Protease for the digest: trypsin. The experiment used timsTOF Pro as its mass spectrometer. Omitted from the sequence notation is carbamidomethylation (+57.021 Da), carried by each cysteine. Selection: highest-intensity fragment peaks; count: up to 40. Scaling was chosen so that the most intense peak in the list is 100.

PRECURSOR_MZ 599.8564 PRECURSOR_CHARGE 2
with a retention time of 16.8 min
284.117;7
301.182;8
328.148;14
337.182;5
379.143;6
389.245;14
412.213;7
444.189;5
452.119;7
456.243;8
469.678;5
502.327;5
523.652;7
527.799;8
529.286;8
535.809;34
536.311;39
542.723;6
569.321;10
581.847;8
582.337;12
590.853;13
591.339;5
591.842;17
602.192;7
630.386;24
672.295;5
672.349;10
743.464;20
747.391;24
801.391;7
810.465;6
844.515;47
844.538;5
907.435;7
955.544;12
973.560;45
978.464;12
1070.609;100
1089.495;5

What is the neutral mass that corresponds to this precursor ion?
1197.698 Da, from (m/z − 1.00728) × 2.

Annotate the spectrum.
328.148 is int. PET, 337.182 is b3-H2O, 389.245 is y3, 456.243 is b4, 502.327 is y4, 535.809 is y9++, 536.311 is y9++ M+1, 569.321 is b5, 590.853 is p-H2O++, 591.339 is p-NH3++, 630.386 is y5, 743.464 is y6, 810.465 is b7, 844.515 is y7, 955.544 is y8-H2O, 973.560 is y8, 1070.609 is y9

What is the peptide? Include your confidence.
KPETIQLITR (confidence 99%)

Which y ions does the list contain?
y3, y4, y5, y6, y7, y8 and y9.

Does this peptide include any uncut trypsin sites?
Count: 0.

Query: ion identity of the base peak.
Ion y9 is the peak at m/z 1070.609: the last 9 residues (PETIQLITR), charge 1+.

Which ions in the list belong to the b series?
b4, b5 and b7.